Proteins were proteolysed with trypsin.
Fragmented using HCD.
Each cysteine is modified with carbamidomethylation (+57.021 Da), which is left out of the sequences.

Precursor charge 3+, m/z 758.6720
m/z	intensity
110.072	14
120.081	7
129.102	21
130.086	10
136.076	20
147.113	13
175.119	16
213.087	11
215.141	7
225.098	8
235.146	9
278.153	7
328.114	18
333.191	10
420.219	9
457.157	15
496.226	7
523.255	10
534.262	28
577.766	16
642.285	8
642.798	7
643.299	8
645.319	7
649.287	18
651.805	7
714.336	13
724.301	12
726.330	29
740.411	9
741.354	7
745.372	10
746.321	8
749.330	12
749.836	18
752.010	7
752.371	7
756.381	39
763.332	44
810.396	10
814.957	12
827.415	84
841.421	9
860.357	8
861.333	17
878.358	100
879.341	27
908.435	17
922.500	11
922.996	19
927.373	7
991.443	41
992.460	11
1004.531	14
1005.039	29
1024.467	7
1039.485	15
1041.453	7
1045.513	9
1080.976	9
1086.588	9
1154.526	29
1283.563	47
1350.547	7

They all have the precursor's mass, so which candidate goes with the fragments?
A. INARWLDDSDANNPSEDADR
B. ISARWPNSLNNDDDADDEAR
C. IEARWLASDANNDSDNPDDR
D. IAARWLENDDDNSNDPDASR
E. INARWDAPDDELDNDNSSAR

Final answer: E, INARWDAPDDELDNDNSSAR.

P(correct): 0.99
Fragment assignments: 175.119 y1, 333.191 y3, 420.219 y4, 534.262 y5, 649.287 y6, 763.332 y7, 878.358 y8, 991.443 y9, 496.226 y9(2+), 1350.547 y12, 724.301 y13(2+), 756.381 b6, 827.415 b7, 1039.485 b9, 1154.526 b10, 577.766 b10(2+), 1283.563 b11, 642.285 b11(2+), 860.357 y8-H2O, 861.333 y8-NH3, 810.396 b7-NH3, 1041.453 b19-H2O(2+), 213.087 PD internal, 328.114 PDD internal, 457.157 PDDE internal